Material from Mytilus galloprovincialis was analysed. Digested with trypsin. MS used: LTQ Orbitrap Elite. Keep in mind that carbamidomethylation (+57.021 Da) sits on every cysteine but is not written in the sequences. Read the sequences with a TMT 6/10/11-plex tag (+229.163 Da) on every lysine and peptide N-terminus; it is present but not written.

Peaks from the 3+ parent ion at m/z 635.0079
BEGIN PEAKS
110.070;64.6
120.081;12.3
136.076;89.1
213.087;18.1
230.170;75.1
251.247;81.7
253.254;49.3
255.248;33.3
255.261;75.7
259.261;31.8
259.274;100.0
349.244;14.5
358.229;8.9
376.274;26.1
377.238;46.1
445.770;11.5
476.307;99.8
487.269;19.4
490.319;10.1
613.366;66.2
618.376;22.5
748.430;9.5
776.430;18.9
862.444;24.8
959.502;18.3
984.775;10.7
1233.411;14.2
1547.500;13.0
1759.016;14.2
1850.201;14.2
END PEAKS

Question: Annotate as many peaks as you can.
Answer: 376.27 = y1+; 490.32 = y2+; 618.38 = y3+; 862.44 = y5+; 959.50 = y6+; 377.24 = b1+; 476.31 = b2+; 613.37 = b3+; 776.43 = b4+; 349.24 = a1+; 748.43 = a4+; 213.09 = int. PD; 110.07 = imm H; 120.08 = imm F; 136.08 = imm Y; 230.17 = intact tag

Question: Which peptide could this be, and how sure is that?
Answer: {"FVHYAPPDEQNK": 0.99}

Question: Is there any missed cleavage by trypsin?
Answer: No missed sites.